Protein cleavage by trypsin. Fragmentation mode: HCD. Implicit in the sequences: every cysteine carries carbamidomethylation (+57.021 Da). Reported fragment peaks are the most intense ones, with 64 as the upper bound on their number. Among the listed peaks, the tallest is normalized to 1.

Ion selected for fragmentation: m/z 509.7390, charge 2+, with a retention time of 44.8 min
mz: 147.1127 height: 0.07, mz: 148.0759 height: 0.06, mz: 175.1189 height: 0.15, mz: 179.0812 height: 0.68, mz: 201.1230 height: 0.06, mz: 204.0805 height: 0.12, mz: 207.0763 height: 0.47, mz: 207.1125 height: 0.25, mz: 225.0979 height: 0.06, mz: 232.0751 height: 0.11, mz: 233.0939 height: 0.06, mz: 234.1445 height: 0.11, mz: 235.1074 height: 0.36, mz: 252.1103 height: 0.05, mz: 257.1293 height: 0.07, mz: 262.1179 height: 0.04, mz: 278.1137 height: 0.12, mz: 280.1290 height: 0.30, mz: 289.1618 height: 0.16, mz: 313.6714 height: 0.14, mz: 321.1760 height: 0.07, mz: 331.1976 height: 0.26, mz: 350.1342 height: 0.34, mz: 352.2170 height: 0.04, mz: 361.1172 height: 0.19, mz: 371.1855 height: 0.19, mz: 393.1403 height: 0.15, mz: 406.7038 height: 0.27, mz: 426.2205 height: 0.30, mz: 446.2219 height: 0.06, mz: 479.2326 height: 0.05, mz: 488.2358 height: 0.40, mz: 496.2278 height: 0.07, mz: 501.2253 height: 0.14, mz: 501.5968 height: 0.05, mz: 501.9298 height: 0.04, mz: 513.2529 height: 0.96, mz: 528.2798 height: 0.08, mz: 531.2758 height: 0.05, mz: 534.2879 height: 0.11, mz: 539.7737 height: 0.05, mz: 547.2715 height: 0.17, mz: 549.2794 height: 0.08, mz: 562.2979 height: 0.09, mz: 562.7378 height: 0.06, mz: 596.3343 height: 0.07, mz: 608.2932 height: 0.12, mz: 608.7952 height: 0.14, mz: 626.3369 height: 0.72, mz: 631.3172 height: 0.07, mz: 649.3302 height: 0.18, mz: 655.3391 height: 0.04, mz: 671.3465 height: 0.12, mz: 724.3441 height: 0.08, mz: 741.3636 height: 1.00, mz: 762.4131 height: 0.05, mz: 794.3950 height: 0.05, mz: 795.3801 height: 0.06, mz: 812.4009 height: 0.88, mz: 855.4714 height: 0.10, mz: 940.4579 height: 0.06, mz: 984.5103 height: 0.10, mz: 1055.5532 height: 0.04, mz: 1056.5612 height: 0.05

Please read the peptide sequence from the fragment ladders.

Since the precursor at m/z 509.7390 has charge 2+, its neutral mass is 1017.463 Da.

Stepping through the y ions from the C-terminus, beginning from water plus a proton (19.018):
y1 175.1189: +156.1011 = R
y2 289.1618: +114.0429 = N
y3 426.2205: +137.0587 = H
y4 513.2529: +87.0324 = S
y5 626.3369: +113.0840 = L/I
y6 741.3636: +115.0267 = D
y7 812.4009: +71.0373 = A
From: last y ion; to: whole peptide (MH+); difference: 206.07 = Y with the terminal +43.01

Reading the b ions from the N-terminus, with a proton (1.007) as the start:
b1 207.0763: +206.0690 = Y with the terminal +43.01
b2 278.1137: +71.0374 = A
b3 393.1403: +115.0266 = D

With a calculated mass of 1017.463 Da, (+43.01)-YADLSHNR is the matched peptide. The steps do not tell L from I, so the letters chosen there are not shown by the ladders.

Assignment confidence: very strong, 99%
Identified fragments: y1 (175.1189), y2 (289.1618), y3 (426.2205), y4 (513.2529), y4(2+) (257.1293), y5 (626.3369), y5(2+) (313.6714), y6 (741.3636), y6(2+) (371.1855), y7 (812.4009), y7(2+) (406.7038), b1 (207.0763), b2 (278.1137), b3 (393.1403), y4-NH3 (496.2278), y6-NH3 (724.3441), y7-H2O (794.3950), y7-NH3 (795.3801), a1 (179.0812), precursor-NH3(2+) (501.2253), internal LS (201.1230), internal SH (225.0979), internal HN (252.1103)